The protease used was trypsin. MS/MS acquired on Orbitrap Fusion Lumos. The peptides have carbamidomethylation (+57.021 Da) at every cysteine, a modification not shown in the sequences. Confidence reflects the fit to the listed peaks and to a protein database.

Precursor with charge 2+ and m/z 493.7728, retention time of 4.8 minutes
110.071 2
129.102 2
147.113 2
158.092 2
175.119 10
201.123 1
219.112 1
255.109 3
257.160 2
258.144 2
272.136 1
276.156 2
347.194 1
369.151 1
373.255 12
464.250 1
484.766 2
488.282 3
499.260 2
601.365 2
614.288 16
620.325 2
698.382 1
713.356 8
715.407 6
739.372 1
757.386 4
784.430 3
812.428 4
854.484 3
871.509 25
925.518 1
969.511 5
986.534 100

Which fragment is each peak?
175.119 y1, 373.255 y3, 488.282 y4, 601.365 y5, 715.407 y6, 871.509 y7, 272.136 b2, 499.260 b4, 614.288 b5, 713.356 b6, 812.428 b7, 158.092 y1-17, 257.160 y2-17, 698.382 y6-17, 854.484 y7-17, 255.109 b2-17, 369.151 b3-17, 784.430 a7, 484.766 precursor-18^2+, 986.534 precursor

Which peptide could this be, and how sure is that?
- DRNLDVVR, 0.99